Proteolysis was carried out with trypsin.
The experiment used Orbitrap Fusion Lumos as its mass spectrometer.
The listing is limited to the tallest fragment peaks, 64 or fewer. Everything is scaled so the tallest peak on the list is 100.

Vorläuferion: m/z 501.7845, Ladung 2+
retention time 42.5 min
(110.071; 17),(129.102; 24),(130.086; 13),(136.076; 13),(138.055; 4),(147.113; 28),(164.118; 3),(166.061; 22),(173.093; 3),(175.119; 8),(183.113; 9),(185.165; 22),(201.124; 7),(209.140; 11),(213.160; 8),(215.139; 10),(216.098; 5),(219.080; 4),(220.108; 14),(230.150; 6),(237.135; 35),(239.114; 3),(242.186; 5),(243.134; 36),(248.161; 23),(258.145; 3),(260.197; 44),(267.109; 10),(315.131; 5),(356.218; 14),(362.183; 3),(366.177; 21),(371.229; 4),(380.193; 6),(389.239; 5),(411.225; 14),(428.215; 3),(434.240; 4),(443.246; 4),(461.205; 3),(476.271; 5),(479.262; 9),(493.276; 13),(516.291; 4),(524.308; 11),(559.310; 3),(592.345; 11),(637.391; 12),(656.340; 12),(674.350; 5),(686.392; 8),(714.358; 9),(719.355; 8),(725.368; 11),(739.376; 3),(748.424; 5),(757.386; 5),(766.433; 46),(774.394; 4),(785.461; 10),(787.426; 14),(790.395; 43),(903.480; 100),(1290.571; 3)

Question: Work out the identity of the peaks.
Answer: 147.113: y1 +K | 248.161: y2 +T | 411.225: y3 +Y | 524.308: y4 +L | 637.391: y5 +I | 766.433: y6 +E | 237.135: b2 +VH | 366.177: b3 +E | 479.262: b4 +I | 592.345: b5 +L | 129.102: y1-H2O | 130.086: y1-NH3 | 230.150: y2-H2O | 748.424: y6-H2O | 443.246: y7-H2O^2 | 209.140: a2 | 493.276: p-NH3^2 | 215.139: internal EI-CO | 239.114: internal HE-CO | 243.134: internal EI | 267.109: internal HE | 356.218: internal EIL | 362.183: internal HEI-H2O | 380.193: internal HEI | 110.071: imm(H) | 136.076: imm(Y)

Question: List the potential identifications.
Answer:
1) VHEILYTK - 99%
Likely co-fragmented peptide: VLANEISEK, charge 2, m/z 501.78; its peaks: 213.160: b2 | 476.271: y4 | 719.355: y6 | 790.395: y7 | 903.480: y8